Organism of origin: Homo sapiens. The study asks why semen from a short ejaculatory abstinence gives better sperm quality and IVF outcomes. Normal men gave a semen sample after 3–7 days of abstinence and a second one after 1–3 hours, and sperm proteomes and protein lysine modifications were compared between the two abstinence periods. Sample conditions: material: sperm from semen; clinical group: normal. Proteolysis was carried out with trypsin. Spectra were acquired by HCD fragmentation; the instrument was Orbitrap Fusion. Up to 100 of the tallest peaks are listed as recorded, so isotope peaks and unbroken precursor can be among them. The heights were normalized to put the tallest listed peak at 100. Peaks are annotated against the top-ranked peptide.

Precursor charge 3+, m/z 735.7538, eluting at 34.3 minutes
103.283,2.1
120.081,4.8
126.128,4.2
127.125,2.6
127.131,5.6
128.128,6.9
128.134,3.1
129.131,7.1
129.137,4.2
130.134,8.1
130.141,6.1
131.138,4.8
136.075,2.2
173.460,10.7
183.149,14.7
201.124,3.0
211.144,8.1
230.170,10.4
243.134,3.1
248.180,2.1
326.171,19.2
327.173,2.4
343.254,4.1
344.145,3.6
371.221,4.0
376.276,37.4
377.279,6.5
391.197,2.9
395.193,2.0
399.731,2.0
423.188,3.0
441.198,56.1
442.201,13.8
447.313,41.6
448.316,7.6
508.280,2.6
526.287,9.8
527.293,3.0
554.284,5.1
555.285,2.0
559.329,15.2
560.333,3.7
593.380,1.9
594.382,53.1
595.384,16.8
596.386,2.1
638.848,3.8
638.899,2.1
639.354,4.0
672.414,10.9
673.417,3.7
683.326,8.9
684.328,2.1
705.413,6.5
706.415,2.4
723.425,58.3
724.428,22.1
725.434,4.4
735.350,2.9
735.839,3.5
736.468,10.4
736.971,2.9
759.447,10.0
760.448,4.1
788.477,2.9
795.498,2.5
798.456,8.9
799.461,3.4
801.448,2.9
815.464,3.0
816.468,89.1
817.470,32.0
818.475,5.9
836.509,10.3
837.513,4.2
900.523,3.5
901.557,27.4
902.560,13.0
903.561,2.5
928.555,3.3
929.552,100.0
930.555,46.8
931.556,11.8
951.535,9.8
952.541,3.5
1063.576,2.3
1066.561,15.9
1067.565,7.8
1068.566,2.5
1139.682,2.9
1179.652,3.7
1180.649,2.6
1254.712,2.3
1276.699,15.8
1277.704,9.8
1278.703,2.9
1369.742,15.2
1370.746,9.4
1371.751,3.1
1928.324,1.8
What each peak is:
| m/z | ion |
|---|---|
| 376.276 | y1 |
| 447.313 | y2 |
| 594.382 | y3 |
| 723.425 | y4 |
| 836.509 | y5 |
| 951.535 | y6 |
| 1066.561 | y7 |
| 1179.652 | y8 |
| 1276.699 | y9 |
| 638.848 | y9++ |
| 343.254 | b1 |
| 559.329 | b3 |
| 672.414 | b4 |
| 759.447 | b5 |
| 816.468 | b6 |
| 929.552 | b7 |
| 1139.682 | b9 |
| 1254.712 | b10 |
| 1369.742 | b11 |
| 705.413 | y4-H2O |
| 798.456 | b6-H2O |
| 788.477 | a6 |
| 901.557 | a7 |
| 183.149 | internal IP-CO |
| 201.124 | internal IS |
| 211.144 | internal IP |
| 243.134 | internal EI |
| 326.171 | internal PLD |
| 344.145 | internal LDD |
| 441.198 | internal PLDD |
| 554.284 | internal PLDDI |
| 683.326 | internal PLDDIE |
| 120.081 | immonium F |
| 230.170 | tag ion |
| 126.128 | tag reporter |
| 127.125 | tag reporter |
| 127.131 | tag reporter |
| 128.128 | tag reporter |
| 128.134 | tag reporter |
| 129.131 | tag reporter |
| 129.137 | tag reporter |
| 130.134 | tag reporter |
| 130.141 | tag reporter |
| 131.138 | tag reporter |
| 327.173 | internal PLD 13C |
| 377.279 | y1 13C |
| 442.201 | internal PLDD 13C |
| 448.316 | y2 13C |
| 555.285 | internal PLDDI 13C |
| 560.333 | b3 13C |
| 595.384 | y3 13C |
| 596.386 | y3 13C2 |
| 639.354 | y9++ 13C |
| 673.417 | b4 13C |
| 684.328 | internal PLDDIE 13C |
| 706.415 | y4-H2O 13C |
| 724.428 | y4 13C |
| 725.434 | y4 13C2 |
| 760.448 | b5 13C |
| 799.461 | b6-H2O 13C |
| 817.470 | b6 13C |
| 818.475 | b6 13C2 |
| 837.513 | y5 13C |
| 902.560 | a7 13C |
| 903.561 | a7 13C2 |
| 930.555 | b7 13C |
| 931.556 | b7 13C2 |
| 952.541 | y6 13C |
| 1067.565 | y7 13C |
| 1068.566 | y7 13C2 |
| 1180.649 | y8 13C |
| 1277.704 | y9 13C |
| 1278.703 | y9 13C2 |
| 1370.746 | b11 13C |
| 1371.751 | b11 13C2 |
Best candidate: [TMT6plex]-LSEISGIPLDDIEFAK[TMT6plex]
ID confidence: 99%
Modified residues: a TMT 6/10/11-plex tag on the N-terminus and a TMT 6/10/11-plex tag on K16 | Intensity explained: 92% | Backbone bonds with an ion: 14 of 15 | Source protein: Ubiquitin carboxyl-terminal hydrolase 47 (USP47, Q96K76) | Observed mass: 2204.240 Da | Order taken from the database: S2-E3